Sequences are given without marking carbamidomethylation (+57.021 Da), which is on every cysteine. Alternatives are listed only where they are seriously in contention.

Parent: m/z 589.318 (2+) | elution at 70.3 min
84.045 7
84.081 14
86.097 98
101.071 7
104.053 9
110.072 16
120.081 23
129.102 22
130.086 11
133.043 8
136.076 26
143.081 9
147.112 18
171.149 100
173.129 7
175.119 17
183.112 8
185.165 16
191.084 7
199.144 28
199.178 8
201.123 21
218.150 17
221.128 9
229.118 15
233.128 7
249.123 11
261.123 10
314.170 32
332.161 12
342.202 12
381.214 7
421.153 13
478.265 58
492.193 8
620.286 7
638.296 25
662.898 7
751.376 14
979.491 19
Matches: {"VVDLICPYAK": 0.99}
Matched intensity: 78%; Backbone bonds with an ion: 8 of 9; Neutral mass: 1176.621 Da
What each peak is:
a2: 171.149
L/I immonium: 86.097
y4: 478.265
b3: 314.170
b2: 199.144
Y immonium: 136.076
y5: 638.296
y1-H2O: 129.102
y2-NH3: 201.123
y8: 979.491
y1: 147.112
y2: 218.150
internal DL: 229.118
K-NH3 immonium: 84.081
y6: 751.376
internal CPY: 421.153
internal DLI: 342.202
internal PYA: 332.161
y1-NH3: 130.086
internal PY: 261.123
C(cam) immonium: 133.043
internal CPYA: 492.193
y3: 381.214
internal PY-CO: 233.128

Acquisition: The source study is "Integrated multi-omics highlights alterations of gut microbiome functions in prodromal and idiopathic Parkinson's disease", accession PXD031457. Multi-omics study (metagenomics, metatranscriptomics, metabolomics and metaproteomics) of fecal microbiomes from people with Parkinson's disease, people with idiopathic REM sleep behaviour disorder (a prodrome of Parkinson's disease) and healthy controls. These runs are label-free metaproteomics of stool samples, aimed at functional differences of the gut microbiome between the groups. Sample conditions: organism: human gut metagenome; material: feces. Enzyme used for proteolysis: trypsin. MS used: Q Exactive HF.